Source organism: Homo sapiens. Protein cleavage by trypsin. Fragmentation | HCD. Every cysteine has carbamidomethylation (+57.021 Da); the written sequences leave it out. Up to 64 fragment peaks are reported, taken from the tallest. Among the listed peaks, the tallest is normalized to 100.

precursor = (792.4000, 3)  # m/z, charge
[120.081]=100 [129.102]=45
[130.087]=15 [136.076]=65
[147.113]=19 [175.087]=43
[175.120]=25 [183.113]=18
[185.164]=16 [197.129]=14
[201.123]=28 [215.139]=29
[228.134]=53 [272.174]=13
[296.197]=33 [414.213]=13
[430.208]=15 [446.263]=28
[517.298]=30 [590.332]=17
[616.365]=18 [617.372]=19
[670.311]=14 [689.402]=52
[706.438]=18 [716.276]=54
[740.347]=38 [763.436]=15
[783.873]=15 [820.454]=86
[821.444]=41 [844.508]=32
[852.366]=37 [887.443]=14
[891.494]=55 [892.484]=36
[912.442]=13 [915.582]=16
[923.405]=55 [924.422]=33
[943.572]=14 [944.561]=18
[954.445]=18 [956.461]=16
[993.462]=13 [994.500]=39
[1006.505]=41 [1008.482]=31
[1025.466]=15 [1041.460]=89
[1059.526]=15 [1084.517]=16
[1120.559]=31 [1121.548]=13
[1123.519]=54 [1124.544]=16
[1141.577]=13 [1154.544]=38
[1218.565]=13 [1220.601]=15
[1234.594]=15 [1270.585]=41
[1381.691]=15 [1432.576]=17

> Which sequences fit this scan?
1) KYNALVM[+15.9949]SAFNNDAGFVAALDK - 0.99

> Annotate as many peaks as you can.
120.081 = F immonium, 129.102 = y1-18, 130.087 = y1-17, 136.076 = Y immonium, 147.113 = y1, 446.263 = y4, 517.298 = y5, 590.332 = b5, 616.365 = y6, 689.402 = b6, 763.436 = y7, 820.454 = y8, 891.494 = y9, 956.461 = b18-18(2+), 994.500 = b9, 1006.505 = y10, 1120.559 = y11, 1124.544 = b10-17, 1141.577 = b10, 1234.594 = y12, 1381.691 = y13

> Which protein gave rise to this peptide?
Cullin-1 (CUL1, Q13616), residues 376 to 397.

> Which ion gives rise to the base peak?
The m/z 120.081 peak is F immonium, meaning the immonium ion of phenylalanine.

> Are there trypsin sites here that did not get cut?
1, after K1.